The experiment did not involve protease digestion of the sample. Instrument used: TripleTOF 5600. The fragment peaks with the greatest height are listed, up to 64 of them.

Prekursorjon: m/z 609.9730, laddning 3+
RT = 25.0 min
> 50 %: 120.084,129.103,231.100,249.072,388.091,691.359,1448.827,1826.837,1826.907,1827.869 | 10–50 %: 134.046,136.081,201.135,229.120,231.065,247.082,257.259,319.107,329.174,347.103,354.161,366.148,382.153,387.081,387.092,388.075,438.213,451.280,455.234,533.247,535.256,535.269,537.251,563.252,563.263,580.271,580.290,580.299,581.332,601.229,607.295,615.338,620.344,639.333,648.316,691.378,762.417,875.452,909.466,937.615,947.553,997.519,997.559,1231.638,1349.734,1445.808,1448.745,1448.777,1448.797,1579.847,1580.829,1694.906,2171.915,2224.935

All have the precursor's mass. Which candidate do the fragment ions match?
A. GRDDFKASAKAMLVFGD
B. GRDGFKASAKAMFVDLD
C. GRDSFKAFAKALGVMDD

C. b and y ions matched: 2 for A, 4 for B and 11 for C.

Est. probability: 0.99
Peaks accounted for:
* 134.05 = y1
* 231.07 = y2-H2O
* 249.07 = y2
* 455.23 = b8 2+
* 535.27 = a5
* 563.25 = b5
* 581.33 = b11-H2O 2+
* 691.36 = b6
* 762.42 = b7
* 909.47 = b8
* 1349.73 = b13
* 1448.80 = b14
* 1579.85 = b15
* 1580.83 = b15 13C
* 1694.91 = b16